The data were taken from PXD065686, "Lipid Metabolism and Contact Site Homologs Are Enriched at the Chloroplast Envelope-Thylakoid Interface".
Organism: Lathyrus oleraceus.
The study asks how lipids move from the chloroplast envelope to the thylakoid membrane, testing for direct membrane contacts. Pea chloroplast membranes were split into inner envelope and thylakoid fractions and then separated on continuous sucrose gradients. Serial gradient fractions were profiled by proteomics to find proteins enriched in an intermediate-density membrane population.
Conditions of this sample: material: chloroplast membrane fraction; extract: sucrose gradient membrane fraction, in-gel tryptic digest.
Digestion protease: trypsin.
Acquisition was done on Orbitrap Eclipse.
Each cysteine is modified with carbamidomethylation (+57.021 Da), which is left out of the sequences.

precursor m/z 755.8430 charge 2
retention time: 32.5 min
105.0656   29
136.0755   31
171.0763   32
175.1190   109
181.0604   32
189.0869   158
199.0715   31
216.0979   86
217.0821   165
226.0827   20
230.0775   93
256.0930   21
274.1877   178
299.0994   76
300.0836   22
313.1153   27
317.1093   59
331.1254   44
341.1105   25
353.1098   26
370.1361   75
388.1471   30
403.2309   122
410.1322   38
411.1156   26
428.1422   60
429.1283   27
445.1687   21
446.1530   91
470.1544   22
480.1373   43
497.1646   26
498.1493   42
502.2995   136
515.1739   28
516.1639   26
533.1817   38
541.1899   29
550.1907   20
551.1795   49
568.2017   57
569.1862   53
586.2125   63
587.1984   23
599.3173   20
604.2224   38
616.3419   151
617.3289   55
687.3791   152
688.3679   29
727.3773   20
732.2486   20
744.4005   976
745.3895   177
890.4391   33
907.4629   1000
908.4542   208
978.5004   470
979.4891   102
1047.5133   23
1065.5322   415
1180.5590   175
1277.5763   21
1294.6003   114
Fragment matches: 136.08 [Imm-Y]; 175.12 [y1]; 189.09 [a2]; 199.07 [b2-H2O]; 217.08 [b2]; 230.08 [internal ND]; 274.19 [y2]; 299.10 [internal NDS-H2O]; 313.12 [b3-H2O]; 317.11 [internal NDS]; 331.13 [b3]; 388.15 [internal NDSA]; 403.23 [y3]; 428.14 [b4-H2O]; 429.13 [b4-NH3]; 446.15 [b4]; 502.30 [y4]; 515.17 [b5-H2O]; 533.18 [b5]; 586.21 [b6-H2O]; 587.20 [b6-NH3]; 599.32 [y5-NH3]; 604.22 [b6]; 616.34 [y5]; 687.38 [y6]; 727.38 [y7-NH3]; 744.40 [y7]; 890.44 [y8-NH3]; 907.46 [y8]; 978.50 [y9]; 1047.51 [y10-H2O]; 1065.53 [y10]; 1180.56 [y11]; 1277.58 [y12-NH3]; 1294.60 [y12]
Peptide matches: {"SQ(deam)NDSAYGANVEVR": "high, 98%"}
Theoretical neutral mass: 1509.6696 Da; Intensity explained: 79%; Observed mass: 1509.671 Da; Residues whose order the peaks leave open: S1-Q2